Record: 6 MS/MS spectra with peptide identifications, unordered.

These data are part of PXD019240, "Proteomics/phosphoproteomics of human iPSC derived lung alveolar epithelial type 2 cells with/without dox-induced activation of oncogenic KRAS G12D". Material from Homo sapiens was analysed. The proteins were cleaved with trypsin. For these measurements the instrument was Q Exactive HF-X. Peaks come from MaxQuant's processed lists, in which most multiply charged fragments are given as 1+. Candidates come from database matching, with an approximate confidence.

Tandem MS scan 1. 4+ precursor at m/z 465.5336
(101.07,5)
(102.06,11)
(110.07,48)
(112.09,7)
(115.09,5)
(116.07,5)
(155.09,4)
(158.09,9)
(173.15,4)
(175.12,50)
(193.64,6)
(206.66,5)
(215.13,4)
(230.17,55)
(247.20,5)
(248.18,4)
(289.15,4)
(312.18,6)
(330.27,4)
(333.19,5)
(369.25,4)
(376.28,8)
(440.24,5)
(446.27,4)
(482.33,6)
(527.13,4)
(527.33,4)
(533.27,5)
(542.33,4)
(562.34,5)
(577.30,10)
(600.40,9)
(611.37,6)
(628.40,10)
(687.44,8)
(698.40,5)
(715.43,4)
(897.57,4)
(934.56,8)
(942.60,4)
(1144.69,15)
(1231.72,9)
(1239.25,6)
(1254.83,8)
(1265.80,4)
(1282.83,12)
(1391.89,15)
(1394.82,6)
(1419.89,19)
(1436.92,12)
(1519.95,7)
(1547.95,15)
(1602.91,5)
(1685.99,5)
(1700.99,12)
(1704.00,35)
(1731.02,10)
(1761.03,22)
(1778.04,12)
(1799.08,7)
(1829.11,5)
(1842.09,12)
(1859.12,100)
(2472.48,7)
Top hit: [TMT6plex]-RIESPLK[TMT6plex]HQHR
Conf.: almost certain
Alternatives: n/a
Chemical formula: C76[13C]8H141N25[15N]2O20; Mass error: -0.1 ppm; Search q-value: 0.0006; Neutral mass: 1858.105 Da
Peak identities: prec (1859.12), tag ion (230.17), y1 (175.12), immonium H (110.07), b8 (1419.89), y7 (1144.69), b9 (1547.95), a8 (1391.89), b7 (1282.83), immonium E (102.06), b3 (628.40), y4 (577.30), y8 (1231.72), y1-NH3 (158.09), a3 (600.40), a4 (687.44), a7 (1254.83), y5 (934.56), immonium R-NH3 (112.09), a9 (1519.95), b3-NH3 (611.37), b1^2 (193.64), y2 (312.18), b2-NH3 (482.33), y3 (440.24), b4-NH3 (698.40), b10^3 (562.34), immonium Q (101.07), b7-NH3 (1265.80), b4 (715.43), y4^2 (289.15)

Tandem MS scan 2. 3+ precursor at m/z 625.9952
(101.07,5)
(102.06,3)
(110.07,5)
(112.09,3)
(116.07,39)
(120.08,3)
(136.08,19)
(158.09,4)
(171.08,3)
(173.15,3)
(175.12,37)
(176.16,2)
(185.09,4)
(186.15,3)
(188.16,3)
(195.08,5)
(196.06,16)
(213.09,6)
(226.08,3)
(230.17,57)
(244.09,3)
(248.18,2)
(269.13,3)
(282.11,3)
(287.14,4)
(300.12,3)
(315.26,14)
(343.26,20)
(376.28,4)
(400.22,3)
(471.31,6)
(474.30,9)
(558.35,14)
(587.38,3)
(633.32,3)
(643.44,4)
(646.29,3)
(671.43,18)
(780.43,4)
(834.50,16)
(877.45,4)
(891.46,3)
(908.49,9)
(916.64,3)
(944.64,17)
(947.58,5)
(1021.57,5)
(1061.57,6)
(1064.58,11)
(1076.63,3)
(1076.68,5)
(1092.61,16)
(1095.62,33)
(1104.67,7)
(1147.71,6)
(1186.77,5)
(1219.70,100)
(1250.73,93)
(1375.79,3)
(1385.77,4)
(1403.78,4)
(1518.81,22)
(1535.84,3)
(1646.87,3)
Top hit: [TMT6plex]-IMLK[TMT6plex]C[Carbamidomethyl]DPSDQNP
Conf.: almost certain
Alternatives: n/a
Chemical formula: C74[13C]8H136N18[15N]2O25S2; Mass error: +0.1 ppm; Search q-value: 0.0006; Neutral mass: 1874.964 Da
Peak identities: b6 (1219.70), tag ion (230.17), y1 (116.07), b9 (1518.81), b1 (343.26), b4 (944.64), a1 (315.26), b2 (474.30), b5 (1104.67), y2-NH3 (213.09), a5 (1076.68), immonium Q (101.07), b8-H2O (1385.77), b8 (1403.78), b3 (587.38), int(K[TMT6plex]C[Carbamidomethyl]D) (633.32), a8 (1375.79), int(DPS) (300.12), a4 (916.64), b10 (1646.87), int(DPS-H2O) (282.11)

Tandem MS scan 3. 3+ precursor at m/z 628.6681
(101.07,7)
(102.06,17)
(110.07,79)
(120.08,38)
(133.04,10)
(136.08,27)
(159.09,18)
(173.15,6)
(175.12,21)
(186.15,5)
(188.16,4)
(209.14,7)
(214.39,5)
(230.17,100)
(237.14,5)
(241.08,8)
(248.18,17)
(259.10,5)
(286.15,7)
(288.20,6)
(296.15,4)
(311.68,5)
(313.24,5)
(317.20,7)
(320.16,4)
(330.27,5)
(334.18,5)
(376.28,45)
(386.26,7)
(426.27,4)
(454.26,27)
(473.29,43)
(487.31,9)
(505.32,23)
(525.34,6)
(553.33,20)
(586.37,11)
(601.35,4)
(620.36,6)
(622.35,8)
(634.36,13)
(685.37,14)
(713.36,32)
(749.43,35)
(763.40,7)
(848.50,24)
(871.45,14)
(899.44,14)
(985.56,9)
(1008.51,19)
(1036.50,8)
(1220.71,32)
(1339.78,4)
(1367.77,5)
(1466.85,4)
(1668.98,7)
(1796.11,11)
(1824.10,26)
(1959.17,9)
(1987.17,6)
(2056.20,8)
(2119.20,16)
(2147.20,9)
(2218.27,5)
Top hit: [TMT6plex]-SHVC[Carbamidomethyl]WHVYGLLQR
Conf.: almost certain
Alternatives: n/a
Chemical formula: C83[13C]4H131N24[15N]O20S; Mass error: -0.1 ppm; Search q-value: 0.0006; Neutral mass: 1882.982 Da
Peak identities: tag ion (230.17), immonium H (110.07), y6 (749.43), b4 (713.36), b2 (454.26), immonium Y (136.08), y7 (848.50), y1 (175.12), b3 (553.33), a6 (1008.51), immonium W (159.09), a5 (871.45), b5 (899.44), a4 (685.37), y5 (586.37), immonium C(cam) (133.04), y8 (985.56), b6 (1036.50), immonium Q (101.07), y2-NH3 (286.15), b1 (317.20), a3 (525.34), int(YGL) (334.18), a2 (426.27), int(VYG) (320.16)

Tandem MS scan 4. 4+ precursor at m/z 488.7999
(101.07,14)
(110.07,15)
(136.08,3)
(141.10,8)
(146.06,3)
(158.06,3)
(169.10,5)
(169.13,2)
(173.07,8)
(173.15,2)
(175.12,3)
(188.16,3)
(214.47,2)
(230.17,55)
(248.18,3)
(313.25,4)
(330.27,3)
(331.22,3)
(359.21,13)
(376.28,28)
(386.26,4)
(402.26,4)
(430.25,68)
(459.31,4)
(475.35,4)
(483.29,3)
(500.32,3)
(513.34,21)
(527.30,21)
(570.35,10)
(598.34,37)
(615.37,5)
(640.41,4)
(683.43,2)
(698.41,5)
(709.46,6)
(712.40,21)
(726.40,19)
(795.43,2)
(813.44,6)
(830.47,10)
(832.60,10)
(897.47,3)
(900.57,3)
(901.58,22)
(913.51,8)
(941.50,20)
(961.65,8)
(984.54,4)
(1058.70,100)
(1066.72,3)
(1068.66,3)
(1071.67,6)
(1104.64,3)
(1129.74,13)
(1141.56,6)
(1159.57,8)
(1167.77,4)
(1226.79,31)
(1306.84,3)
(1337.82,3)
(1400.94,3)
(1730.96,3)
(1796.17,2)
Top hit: [TMT6plex]-EAPAQPAPEK[TMT6plex]VK[TMT6plex]
Conf.: almost certain
Alternatives: n/a
Chemical formula: C80[13C]12H153N18[15N]3O24; Mass error: -0.3 ppm; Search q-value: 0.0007; Neutral mass: 1951.170 Da
Peak identities: y5 (1058.70), b2 (430.25), tag ion (230.17), b4 (598.34), y7 (1226.79), y1 (376.28), b3 (527.30), b5 (726.40), immonium Q (101.07), b1 (359.21), y6 (1129.74), y3 (832.60), a4 (570.35), int(AP-CO) (141.10), y4 (961.65), int(AP) (169.10), a5 (698.41), y2 (475.35), a2 (402.26), y8-NH3 (1337.82), a1 (331.22), int(PEK[TMT6plex]V) (683.43)

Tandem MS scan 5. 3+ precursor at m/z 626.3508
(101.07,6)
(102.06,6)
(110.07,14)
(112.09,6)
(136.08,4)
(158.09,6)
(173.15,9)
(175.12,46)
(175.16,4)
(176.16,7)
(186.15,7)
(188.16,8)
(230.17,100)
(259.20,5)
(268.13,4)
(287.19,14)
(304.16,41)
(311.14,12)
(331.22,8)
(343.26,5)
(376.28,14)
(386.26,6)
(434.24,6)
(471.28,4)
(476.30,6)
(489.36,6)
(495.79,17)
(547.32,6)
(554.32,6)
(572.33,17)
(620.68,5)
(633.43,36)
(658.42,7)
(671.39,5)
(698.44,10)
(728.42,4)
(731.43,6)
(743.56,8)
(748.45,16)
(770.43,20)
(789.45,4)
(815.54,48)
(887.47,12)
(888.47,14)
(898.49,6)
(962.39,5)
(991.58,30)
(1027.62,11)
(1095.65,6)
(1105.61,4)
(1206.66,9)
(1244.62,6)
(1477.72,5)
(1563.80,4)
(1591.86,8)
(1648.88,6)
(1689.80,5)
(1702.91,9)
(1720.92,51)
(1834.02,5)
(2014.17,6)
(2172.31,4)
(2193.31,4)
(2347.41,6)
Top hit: [TMT6plex]-GPSTVTDLEDTK[TMT6plex]R
Conf.: almost certain
Alternatives: n/a
Chemical formula: C74[13C]8H139N19[15N]2O28; Mass error: -0.1 ppm; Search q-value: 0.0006; Neutral mass: 1876.031 Da
Peak identities: tag ion (230.17), y1 (175.12), y3 (633.43), y6^2 (495.79), b4 (572.33), y4 (748.45), b1 (287.19), b7 (887.47), y8 (1206.66), b4-H2O (554.32), y4-NH3 (731.43), y1-NH3 (158.09), b10 (1244.62), immonium E (102.06), immonium R-NH3 (112.09), b5 (671.39), prec-NH3^3 (620.68), a1 (259.20), y7 (1105.61), b3 (471.28)

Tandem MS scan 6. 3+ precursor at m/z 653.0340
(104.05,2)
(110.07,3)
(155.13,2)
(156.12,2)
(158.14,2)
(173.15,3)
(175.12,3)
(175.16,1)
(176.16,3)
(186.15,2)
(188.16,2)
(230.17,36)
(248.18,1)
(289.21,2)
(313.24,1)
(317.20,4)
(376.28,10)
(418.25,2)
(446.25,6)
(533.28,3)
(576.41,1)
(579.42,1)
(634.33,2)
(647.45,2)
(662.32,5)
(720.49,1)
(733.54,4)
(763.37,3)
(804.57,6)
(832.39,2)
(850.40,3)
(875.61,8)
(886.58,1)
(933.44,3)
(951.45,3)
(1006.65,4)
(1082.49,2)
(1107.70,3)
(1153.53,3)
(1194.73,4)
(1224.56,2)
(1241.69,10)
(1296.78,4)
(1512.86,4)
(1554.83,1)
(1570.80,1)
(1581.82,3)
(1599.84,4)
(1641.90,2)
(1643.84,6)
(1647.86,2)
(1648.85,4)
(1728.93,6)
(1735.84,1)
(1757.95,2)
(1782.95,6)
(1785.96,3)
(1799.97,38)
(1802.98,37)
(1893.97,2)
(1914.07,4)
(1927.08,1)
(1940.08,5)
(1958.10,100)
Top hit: [TMT6plex]-SESETSTMAAK[TMT6plex]K[TMT6plex]
Conf.: almost certain
Alternatives: n/a
Chemical formula: C74[13C]12H148N17[15N]3O28S; Mass error: -0.2 ppm; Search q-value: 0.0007; Neutral mass: 1956.080 Da
Peak identities: tag ion (230.17), y1 (376.28), y4 (875.61), b2 (446.25), y3 (804.57), b4 (662.32), b1 (317.20), y7 (1194.73), y5 (1006.65), y2 (733.54), y6 (1107.70), b7 (951.45), b7-H2O (933.44), b11 (1581.82), b5 (763.37), b3 (533.28), b9 (1153.53), b6 (850.40), a2 (418.25), b10 (1224.56), a1 (289.21), immonium M (104.05), b8 (1082.49), a4 (634.33), b6-H2O (832.39)